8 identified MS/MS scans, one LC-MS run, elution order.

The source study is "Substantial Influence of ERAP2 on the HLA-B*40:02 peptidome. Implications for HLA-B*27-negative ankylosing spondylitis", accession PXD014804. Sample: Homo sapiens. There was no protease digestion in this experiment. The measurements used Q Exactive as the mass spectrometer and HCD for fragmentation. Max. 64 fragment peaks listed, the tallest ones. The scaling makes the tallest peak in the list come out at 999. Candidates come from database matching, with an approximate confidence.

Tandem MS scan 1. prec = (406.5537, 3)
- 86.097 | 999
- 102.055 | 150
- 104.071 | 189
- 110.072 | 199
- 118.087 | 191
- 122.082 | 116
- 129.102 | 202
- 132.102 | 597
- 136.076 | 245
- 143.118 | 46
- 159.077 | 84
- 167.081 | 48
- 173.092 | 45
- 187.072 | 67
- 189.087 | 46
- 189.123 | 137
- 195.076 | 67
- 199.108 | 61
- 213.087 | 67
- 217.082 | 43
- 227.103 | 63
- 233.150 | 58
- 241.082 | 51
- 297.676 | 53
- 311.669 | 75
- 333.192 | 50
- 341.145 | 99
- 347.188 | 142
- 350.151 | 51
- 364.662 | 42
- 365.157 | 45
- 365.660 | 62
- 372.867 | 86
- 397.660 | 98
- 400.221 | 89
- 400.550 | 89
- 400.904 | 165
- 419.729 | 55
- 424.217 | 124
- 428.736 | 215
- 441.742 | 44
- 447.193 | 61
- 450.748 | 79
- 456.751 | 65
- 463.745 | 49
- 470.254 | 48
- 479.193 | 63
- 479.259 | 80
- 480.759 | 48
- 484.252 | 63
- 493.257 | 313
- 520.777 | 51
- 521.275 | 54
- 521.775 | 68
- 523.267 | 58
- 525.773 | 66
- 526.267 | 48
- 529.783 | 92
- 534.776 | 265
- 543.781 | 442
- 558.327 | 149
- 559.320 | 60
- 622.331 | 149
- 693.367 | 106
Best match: GEKRKAADETL - 90%
Ions assigned: L/I immonium = 86.097; y(1) = 132.102; b(10)²⁺ = 543.781; b(9)²⁺ = 493.257; b(10)-H2O²⁺ = 534.776; b(8)²⁺ = 428.736; E immonium = 102.055; p-H2O³⁺ = 400.550; a(2) = 159.077; b(2) = 187.072; b(9)-H2O²⁺ = 484.252; y(2) = 233.150; b(8)-H2O²⁺ = 419.729

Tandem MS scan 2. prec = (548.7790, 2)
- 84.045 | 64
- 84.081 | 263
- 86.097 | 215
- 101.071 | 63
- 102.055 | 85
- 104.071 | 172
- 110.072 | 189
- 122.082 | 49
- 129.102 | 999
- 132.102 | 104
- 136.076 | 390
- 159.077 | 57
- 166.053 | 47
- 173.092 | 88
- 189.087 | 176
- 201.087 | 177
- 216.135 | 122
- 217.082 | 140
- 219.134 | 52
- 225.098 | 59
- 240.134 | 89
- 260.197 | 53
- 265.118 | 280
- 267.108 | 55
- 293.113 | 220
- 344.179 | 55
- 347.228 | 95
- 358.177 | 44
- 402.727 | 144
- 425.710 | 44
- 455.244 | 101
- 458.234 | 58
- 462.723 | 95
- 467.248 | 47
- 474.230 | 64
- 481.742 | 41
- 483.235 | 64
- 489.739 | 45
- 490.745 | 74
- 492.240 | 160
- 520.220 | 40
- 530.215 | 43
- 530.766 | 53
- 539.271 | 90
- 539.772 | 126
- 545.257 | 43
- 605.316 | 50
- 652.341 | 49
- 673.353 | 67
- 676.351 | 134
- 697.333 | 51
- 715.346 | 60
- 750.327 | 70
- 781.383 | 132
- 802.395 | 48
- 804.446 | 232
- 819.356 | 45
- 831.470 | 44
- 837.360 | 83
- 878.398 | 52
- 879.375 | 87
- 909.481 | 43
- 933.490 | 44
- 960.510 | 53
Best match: YEKAEESKL - 99%
Ions assigned: Y immonium = 136.076; a(2) = 265.118; K-NH3 immonium = 84.081; y(7) = 804.446; b(2) = 293.113; L/I immonium = 86.097; y(7)²⁺ = 402.727; y(6) = 676.351; p-H2O²⁺ = 539.772; y(1) = 132.102; y(3) = 347.228; E immonium = 102.055; b(7) = 837.360; b(6) = 750.327; E-H2O immonium = 84.045; b(4)-H2O = 474.230; b(8)²⁺ = 483.235; y(2) = 260.197; y(5) = 605.316; y(8)²⁺ = 467.248; b(7)-H2O = 819.356; y(8) = 933.490

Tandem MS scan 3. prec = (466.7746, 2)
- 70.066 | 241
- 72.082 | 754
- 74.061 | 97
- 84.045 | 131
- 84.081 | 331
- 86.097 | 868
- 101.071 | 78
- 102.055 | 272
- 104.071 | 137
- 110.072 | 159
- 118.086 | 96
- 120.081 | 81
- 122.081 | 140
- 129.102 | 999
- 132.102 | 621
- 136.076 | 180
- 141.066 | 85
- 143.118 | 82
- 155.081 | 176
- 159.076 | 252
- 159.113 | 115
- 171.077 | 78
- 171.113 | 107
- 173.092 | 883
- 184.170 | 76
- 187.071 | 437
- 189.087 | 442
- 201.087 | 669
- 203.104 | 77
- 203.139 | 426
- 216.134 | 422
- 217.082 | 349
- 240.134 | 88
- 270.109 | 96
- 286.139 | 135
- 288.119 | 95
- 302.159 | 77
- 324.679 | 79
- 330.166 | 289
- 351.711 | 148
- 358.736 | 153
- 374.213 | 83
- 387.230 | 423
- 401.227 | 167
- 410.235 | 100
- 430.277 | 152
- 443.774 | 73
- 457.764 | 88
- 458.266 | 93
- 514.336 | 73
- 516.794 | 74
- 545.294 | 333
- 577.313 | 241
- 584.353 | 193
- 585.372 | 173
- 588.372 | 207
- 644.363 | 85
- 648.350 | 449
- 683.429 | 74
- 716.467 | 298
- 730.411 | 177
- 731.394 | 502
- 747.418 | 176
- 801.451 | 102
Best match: SEKSKGIAL - 98%
Ions assigned: L/I immonium = 86.097; y(1) = 132.102; a(2) = 189.087; y(2) = 203.139; b(2) = 217.082; K-NH3 immonium = 84.081; y(7) = 716.467; E immonium = 102.055; y(6) = 588.372; b(7) = 730.411; b(8)²⁺ = 401.227; y(7)²⁺ = 358.736; E-H2O immonium = 84.045; b(8) = 801.451; p-NH3²⁺ = 458.266; p-H2O²⁺ = 457.764
Further peaks fit a co-eluting peptide: GEVAM(ox)GRVV, charge 2, m/z 467.25; its peaks: y(1) = 118.086; b(2) = 187.071; b(3) = 286.139; y(4) = 430.277; y(5) = 577.313; y(6) = 648.350; y(7) = 747.418

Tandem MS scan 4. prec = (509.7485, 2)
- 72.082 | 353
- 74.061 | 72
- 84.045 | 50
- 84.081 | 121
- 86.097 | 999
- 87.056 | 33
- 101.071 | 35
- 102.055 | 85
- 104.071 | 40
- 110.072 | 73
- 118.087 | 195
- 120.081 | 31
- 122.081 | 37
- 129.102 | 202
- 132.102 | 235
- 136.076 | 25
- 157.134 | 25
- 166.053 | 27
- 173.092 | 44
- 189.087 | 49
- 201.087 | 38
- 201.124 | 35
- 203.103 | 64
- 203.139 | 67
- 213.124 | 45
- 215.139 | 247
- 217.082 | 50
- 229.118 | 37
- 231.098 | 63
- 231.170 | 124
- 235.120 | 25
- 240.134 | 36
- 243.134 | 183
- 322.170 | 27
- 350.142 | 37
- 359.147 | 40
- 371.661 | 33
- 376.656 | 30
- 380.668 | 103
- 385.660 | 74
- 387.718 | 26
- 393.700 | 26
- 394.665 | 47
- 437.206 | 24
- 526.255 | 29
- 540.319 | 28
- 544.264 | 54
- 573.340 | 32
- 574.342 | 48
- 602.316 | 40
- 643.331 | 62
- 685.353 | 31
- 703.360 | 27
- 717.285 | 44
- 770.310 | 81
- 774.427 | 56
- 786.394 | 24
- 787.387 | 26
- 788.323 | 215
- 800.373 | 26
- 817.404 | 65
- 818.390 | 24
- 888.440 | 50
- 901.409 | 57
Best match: TETHM(ox)TAIV - 98%
Ions assigned: L/I immonium = 86.097; V immonium = 72.082; b(7) = 788.323; y(1) = 118.087; y(2) = 231.170; E immonium = 102.055; b(7)-H2O = 770.310; b(7)-H2O²⁺ = 385.660; H immonium = 110.072; a(1) = 74.061; a(2) = 203.103; b(2) = 231.098; b(8) = 901.409; E-H2O immonium = 84.045; b(7)²⁺ = 394.665; TA internal = 173.092; b(6) = 717.285; b(6)²⁺ = 359.147; b(6)-H2O²⁺ = 350.142

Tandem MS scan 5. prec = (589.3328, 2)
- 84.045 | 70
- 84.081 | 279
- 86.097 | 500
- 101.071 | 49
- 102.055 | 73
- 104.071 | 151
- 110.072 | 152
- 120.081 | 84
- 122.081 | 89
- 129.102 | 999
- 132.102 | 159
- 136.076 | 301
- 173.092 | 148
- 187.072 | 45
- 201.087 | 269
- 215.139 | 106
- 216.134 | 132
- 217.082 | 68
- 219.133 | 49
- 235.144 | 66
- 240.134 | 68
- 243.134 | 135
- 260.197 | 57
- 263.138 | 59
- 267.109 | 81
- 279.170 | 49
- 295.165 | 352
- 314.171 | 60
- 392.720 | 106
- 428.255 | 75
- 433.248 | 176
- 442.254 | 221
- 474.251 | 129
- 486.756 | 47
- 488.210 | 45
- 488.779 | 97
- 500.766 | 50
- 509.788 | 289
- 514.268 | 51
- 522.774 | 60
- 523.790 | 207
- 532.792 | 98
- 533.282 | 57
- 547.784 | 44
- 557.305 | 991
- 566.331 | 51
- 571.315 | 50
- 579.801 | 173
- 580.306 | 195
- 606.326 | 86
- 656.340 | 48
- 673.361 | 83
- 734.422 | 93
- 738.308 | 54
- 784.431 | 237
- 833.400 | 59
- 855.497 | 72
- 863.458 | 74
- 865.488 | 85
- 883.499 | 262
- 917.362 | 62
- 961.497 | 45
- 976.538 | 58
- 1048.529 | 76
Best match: LEREAGKVYL - 99%
Ions assigned: L/I immonium = 86.097; y(2) = 295.165; Y immonium = 136.076; K-NH3 immonium = 84.081; b(8) = 883.499; b(7) = 784.431; b(8)²⁺ = 442.254; b(9)²⁺ = 523.790; b(8)-H2O²⁺ = 433.248; y(1) = 132.102; b(2) = 243.134; a(2) = 215.139; b(7)²⁺ = 392.720; y(9)²⁺ = 532.792; b(8)-H2O = 865.488; E immonium = 102.055; E-H2O immonium = 84.045; b(6) = 656.340

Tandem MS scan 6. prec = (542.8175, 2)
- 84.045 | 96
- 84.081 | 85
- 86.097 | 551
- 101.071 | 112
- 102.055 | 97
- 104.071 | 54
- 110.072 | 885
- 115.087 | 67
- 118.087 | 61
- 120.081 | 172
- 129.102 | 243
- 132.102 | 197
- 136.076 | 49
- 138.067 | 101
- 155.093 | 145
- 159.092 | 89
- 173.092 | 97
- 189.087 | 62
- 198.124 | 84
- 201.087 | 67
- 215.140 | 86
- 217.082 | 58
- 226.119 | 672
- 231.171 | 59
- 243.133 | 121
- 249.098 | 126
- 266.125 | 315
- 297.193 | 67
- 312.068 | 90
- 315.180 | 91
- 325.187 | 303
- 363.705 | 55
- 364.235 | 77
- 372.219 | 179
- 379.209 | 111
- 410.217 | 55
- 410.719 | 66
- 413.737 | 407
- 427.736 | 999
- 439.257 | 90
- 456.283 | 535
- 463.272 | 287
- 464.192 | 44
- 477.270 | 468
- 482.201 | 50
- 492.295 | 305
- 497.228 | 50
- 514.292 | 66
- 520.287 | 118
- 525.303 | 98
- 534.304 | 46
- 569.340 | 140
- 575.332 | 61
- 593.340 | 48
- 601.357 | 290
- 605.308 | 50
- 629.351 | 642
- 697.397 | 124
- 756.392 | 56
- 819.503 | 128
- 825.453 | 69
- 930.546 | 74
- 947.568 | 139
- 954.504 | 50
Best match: HQLLHPQVL - 99%
Ions assigned: b(7)²⁺ = 427.736; H immonium = 110.072; PQ internal = 226.119; b(5) = 629.351; L/I immonium = 86.097; y(4) = 456.283; b(8)²⁺ = 477.270; b(2) = 266.125; b(4) = 492.295; PQV internal = 325.187; a(5) = 601.357; y(1) = 132.102; y(8) = 947.568; y(7) = 819.503; b(2)-NH3 = 249.098; Q immonium = 101.071; b(3) = 379.209; Q-NH3 immonium = 84.045; b(5)²⁺ = 315.180; y(4)-NH3 = 439.257; PQ-CO internal = 198.124; LLH internal = 364.235; y(8)-NH3 = 930.546; y(2) = 231.171; b(6)²⁺ = 363.705; y(5) = 593.340; p-NH3²⁺ = 534.304

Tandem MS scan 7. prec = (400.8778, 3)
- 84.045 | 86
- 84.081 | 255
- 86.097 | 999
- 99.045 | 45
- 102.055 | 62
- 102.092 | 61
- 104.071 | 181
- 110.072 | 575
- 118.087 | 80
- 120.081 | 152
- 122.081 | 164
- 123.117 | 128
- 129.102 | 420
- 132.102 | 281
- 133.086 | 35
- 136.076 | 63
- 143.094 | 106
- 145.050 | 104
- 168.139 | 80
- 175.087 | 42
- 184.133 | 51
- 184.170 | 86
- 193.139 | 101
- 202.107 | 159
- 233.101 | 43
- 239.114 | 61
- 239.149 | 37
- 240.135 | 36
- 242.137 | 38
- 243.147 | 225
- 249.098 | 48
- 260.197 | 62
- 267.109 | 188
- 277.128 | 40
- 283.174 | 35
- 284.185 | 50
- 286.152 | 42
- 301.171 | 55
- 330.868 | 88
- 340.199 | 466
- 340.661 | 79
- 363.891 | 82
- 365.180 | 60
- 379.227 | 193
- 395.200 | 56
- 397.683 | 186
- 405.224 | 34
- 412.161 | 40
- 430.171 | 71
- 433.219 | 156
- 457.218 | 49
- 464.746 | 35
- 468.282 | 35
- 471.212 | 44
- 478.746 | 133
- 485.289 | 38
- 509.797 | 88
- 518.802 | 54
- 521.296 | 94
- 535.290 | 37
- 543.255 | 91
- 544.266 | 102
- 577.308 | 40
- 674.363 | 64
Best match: HEYIHNFKL - 99%
Ions assigned: L/I immonium = 86.097; H immonium = 110.072; y(1) = 132.102; K-NH3 immonium = 84.081; b(2) = 267.109; b(6)²⁺ = 397.683; F immonium = 120.081; b(4) = 543.255; E-H2O immonium = 84.045; b(5)²⁺ = 340.661; b(3) = 430.171; Y immonium = 136.076; y(2) = 260.197; E immonium = 102.055; a(2) = 239.114; p-NH3³⁺ = 395.200; b(2)-H2O = 249.098; b(7)²⁺ = 471.212; b(3)-H2O = 412.161

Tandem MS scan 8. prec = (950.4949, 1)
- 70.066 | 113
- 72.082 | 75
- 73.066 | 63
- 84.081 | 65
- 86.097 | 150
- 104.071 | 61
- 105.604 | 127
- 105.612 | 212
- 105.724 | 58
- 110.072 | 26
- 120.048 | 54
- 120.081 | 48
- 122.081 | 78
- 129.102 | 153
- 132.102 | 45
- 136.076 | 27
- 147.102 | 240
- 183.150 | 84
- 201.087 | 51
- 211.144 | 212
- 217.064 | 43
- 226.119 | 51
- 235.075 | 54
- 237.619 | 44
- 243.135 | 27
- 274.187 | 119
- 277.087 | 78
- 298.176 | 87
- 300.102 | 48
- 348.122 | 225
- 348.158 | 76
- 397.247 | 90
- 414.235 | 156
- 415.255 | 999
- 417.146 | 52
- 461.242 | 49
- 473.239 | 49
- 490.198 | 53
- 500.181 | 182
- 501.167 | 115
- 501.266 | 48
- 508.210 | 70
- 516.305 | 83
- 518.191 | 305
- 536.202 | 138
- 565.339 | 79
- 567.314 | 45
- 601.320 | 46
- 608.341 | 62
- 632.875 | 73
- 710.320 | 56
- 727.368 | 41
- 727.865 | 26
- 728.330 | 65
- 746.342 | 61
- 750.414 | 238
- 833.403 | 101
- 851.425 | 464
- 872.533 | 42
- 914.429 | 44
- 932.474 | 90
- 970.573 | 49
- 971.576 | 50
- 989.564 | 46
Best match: AEFISERV - 98%
Ions assigned: y(6) = 750.414; L/I immonium = 86.097; y(2) = 274.187; b(7) = 833.403; p-H2O = 932.474; b(3) = 348.158; V immonium = 72.082; b(2) = 201.087; y(4)-NH3 = 473.239; b(4) = 461.242; F immonium = 120.081
Further peaks fit a co-eluting peptide: AEM(ox)STPLSV, charge 1, m/z 950.45; its peaks: b(3) = 348.122; y(4) = 415.255; y(5) = 516.305; b(5) = 536.202; b(7) = 746.342